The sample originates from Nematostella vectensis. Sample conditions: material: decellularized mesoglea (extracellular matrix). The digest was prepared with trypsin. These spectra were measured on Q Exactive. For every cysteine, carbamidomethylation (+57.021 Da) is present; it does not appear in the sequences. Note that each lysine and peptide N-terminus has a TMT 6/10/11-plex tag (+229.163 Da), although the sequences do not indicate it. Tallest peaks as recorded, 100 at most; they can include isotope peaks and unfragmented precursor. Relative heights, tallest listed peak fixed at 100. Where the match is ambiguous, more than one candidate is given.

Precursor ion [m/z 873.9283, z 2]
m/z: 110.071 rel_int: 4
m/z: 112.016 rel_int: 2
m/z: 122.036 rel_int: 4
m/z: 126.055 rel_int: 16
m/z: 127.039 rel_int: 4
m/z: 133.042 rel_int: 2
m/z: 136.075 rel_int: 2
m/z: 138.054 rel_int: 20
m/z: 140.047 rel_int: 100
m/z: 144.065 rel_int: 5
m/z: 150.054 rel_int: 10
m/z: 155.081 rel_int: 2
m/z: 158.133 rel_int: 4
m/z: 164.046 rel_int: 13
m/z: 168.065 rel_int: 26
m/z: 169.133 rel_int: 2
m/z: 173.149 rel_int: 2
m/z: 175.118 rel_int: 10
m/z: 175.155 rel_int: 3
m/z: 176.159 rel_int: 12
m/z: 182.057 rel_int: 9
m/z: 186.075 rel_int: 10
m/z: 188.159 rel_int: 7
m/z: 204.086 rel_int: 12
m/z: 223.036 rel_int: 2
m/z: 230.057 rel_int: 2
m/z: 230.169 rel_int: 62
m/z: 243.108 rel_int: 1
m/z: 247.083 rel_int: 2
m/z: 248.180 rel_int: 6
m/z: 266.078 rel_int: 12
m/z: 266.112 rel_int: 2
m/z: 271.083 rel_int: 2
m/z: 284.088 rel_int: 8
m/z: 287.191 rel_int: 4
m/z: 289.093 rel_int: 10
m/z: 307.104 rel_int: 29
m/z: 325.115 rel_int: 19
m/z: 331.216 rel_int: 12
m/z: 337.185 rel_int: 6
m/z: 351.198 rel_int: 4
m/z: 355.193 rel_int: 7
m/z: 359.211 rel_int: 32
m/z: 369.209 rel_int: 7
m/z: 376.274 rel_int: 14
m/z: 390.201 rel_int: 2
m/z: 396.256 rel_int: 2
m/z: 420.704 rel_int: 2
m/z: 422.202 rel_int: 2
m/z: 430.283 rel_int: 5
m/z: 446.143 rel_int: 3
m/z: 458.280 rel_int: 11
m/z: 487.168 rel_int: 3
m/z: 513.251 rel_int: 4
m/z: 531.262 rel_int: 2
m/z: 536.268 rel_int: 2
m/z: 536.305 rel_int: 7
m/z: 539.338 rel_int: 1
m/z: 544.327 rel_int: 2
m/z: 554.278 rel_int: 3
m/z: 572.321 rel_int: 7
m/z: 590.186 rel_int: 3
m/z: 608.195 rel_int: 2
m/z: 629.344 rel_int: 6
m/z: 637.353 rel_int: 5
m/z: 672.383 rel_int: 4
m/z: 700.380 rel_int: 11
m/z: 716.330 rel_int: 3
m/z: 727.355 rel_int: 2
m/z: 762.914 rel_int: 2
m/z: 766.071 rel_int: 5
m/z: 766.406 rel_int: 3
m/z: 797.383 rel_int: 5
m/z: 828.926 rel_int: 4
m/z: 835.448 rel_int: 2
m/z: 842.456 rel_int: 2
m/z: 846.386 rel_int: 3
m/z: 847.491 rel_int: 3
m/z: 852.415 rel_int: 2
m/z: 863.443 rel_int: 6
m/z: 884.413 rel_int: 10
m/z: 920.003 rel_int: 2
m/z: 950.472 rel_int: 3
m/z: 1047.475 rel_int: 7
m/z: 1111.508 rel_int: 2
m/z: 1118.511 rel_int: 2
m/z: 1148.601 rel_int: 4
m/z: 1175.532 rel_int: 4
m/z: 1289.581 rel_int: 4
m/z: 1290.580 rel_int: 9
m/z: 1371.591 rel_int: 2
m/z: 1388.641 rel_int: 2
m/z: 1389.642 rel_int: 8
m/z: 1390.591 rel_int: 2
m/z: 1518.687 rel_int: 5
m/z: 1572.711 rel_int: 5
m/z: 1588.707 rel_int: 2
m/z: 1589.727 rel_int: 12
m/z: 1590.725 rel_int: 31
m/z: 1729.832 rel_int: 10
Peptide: EVNGAYSCTCK
Assignment confidence: 0.99
Molecular formula: C67[13C]8H121N17[15N]2O24S2
Calculated mass: 1745.8482 Da
Mass error: -3.5 ppm
Explained intensity: 29%
Bond coverage: 10 of 10
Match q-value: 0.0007
Residues whose order the peaks leave open: none
Annotated peaks:
| m/z | ion |
|---|---|
| 133.04 | Imm-C(cam) |
| 136.08 | Imm-Y |
| 230.17 | tag ion |
| 243.11 | int. NGA |
| 331.22 | a1 |
| 359.21 | b1 |
| 376.27 | y1 |
| 430.28 | a2 |
| 458.28 | b2 |
| 536.31 | y2 |
| 544.33 | a3 |
| 572.32 | b3 |
| 629.34 | b4 |
| 637.35 | y3 |
| 672.38 | a5 |
| 700.38 | b5 |
| 797.38 | y4 |
| 835.45 | a6 |
| 863.44 | b6 |
| 884.41 | y5 |
| 950.47 | b7 |
| 1047.48 | y6 |
| 1118.51 | y7 |
| 1175.53 | y8 |
| 1289.58 | y9 |
| 1371.59 | b10 |
| 1388.64 | y10 |